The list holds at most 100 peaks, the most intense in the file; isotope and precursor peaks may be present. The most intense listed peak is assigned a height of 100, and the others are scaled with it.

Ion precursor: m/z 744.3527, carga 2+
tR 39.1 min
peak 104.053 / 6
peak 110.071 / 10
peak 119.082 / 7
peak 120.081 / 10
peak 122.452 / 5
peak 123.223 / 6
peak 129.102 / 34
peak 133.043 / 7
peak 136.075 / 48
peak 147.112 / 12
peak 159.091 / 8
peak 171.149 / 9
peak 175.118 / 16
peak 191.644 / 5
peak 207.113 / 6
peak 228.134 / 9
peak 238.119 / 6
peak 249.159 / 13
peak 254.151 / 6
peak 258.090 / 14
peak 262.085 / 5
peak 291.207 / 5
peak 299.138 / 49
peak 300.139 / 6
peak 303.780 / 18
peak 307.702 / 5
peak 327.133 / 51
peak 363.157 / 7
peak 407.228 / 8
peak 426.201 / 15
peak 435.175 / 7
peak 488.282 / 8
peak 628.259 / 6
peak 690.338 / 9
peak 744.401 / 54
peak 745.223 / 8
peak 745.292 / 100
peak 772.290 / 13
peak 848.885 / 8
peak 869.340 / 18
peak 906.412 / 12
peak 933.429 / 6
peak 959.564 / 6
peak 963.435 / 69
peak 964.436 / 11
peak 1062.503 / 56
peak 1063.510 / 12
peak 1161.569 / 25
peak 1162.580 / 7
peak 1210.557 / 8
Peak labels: 175.118 -> y1 +R; 488.282 -> y4 +ELA; 690.338 -> y6 +SD; 906.412 -> y8 +SE; 963.435 -> y9 +G; 1062.503 -> y10 +V; 1161.569 -> y11 +V; 327.133 -> b2 +YY; 426.201 -> b3 +V; 299.138 -> a2; 136.075 -> immonium Y; 300.139 -> a2 M+1; 964.436 -> y9 M+1; 1063.510 -> y10 M+1; 1162.580 -> y11 M+1
Best match: YYVVGSESDELAR
Estimated probability: 0.99
Also possible: n/a
Calculated monoisotopic mass: 1486.6940 Da
Precursor error: -2.1 ppm
Explained intensity: 47%
Bonds covered: 7 of 12
Precursor neutral mass: 1486.691 Da
Termini: one end was not made by the enzyme

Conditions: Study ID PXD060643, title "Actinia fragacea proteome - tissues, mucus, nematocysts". The specimen is from Actinia fragacea. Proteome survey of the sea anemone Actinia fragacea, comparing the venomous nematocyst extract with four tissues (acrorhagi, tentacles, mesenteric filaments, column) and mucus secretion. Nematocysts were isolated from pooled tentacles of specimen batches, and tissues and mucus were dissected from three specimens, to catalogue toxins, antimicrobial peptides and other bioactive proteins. Experimental condition: extract: SDT buffer protein extract, trypsin digest. Protein cleavage by trypsin. The measurements used Q Exactive HF as the mass spectrometer and HCD for fragmentation.